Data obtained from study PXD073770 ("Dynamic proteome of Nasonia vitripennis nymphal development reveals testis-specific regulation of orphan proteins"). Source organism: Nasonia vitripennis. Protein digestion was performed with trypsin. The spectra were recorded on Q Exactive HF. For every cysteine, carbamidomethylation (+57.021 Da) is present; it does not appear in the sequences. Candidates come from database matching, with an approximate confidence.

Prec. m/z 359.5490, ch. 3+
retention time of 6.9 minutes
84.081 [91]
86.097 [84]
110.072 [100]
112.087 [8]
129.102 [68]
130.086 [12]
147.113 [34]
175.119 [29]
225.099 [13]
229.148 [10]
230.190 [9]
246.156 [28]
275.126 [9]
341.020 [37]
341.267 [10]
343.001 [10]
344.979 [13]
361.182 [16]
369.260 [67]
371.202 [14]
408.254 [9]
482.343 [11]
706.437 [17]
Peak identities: {"84.08": "immonium K-NH3", "86.10": "immonium L/I", "110.07": "immonium H", "112.09": "immonium R-NH3", "129.10": "y_1-H2O+", "130.09": "y_1-NH3+", "147.11": "y_1+", "225.10": "internal SH", "275.13": "internal HH", "341.27": "a_3+", "369.26": "b_3+", "371.20": "y_3+", "482.34": "b_4+", "706.44": "b_6+"}
Match: RVILSHHSK
Assignment confidence: confident, 98%
Alternatives: -
Elemental formula: C47H81N17O12
Calculated monoisotopic mass: 1075.6251 Da
Precursor error: +0.1 ppm
Matched intensity: 77%
Bonds covered: 4 of 8
Source protein: Flavin-containing monooxygenase (100124247, A0A7M7GI64)
Position in protein: 209-217
Organism: Nasonia vitripennis